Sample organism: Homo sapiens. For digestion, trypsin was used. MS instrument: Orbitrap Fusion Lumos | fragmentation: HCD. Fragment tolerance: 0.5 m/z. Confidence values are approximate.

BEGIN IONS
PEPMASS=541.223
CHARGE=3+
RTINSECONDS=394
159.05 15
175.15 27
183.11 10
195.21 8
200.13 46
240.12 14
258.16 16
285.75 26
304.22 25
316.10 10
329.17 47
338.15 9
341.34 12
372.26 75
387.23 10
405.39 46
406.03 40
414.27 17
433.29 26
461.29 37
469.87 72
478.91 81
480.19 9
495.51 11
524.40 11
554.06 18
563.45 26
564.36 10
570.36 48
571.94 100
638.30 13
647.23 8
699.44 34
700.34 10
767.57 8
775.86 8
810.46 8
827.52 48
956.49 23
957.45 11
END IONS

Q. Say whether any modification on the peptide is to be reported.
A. Yes. Modification list: trioxidation on C4.

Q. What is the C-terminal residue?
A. That is arginine (R).

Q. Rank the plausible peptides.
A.
- AKEC[Trioxidation]WEQEHEER (0.90)

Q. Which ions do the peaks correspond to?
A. 159.05 [W immonium]; 175.15 [y1]; 183.11 [b2-NH3]; 200.13 [b2]; 285.75 [y4++]; 304.22 [y2]; 329.17 [b3]; 405.39 [y6-H2O++]; 414.27 [y6++]; 433.29 [y3]; 478.91 [y7++]; 480.19 [b4]; 570.36 [y4]; 571.94 [y8++]; 638.30 [a5 or y9-H2O++]; 647.23 [y9++]; 699.44 [y5]; 700.34 [y5 13C]; 775.86 [y11++]; 810.46 [y6-NH3]; 827.52 [y6]; 956.49 [y7]; 957.45 [y7 13C]

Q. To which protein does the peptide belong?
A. Troponin I, slow skeletal muscle (TNNI1, P19237), residues 26 to 37.

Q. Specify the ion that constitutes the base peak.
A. m/z: 571.94 | Ion: y8++ | Description: the last 8 residues (WEQEHEER), charge 2+

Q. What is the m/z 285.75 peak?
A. The ion at m/z 285.75 is y4++, corresponding to the last 4 residues (HEER), charge 2+.

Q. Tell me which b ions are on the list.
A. b2, b3 and b4.